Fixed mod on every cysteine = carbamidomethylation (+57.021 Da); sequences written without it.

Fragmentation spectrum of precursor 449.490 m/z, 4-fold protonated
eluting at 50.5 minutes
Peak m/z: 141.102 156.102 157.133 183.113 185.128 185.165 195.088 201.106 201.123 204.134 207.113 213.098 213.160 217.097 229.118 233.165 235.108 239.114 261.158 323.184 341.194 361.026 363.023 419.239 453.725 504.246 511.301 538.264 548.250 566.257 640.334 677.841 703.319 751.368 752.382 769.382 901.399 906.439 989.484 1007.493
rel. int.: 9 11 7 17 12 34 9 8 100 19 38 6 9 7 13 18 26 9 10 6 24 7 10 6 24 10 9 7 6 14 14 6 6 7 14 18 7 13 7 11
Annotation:
  204.13 y2 +GK
  341.19 y3 +H
  511.30 y5 +GL
  640.33 y6 +E
  769.38 y7 +E
  906.44 y8 +H
  453.73 y8^2
  1007.49 y9 +T
  504.25 y9^2
  677.84 y12^2 +SFL
  213.16 b2 +VL
  323.18 y3-H2O
  751.37 y7-H2O
  989.48 y9-H2O
  185.17 a2
Top candidate: VLDISFLTHEEGLHGK - near certain
Elemental formula: C81H127N21O25
Share of listed intensity explained: 36%
From protein: phenylalanine--tRNA ligase (MMYC01_205597, A0A175VYR4)
Location: 514-529
Organism: Madurella mycetomatis
Observed mass: 1793.931 Da

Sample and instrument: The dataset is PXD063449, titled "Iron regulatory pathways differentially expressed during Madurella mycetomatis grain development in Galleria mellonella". The analysed material came from Madurella mycetomatis. Recorded for this sample: strain: MM55; material: mycelia; treatment: iron limitation; time: 7 days; medium: iron-deplete yeast nitrogen base with glucose and glutamine, pH 6.5; extract: SDS lysate, FASP tryptic digest. Enzymatic digestion was performed using trypsin. The peptide ions were fragmented by HCD; the mass spectrometer was Q Exactive.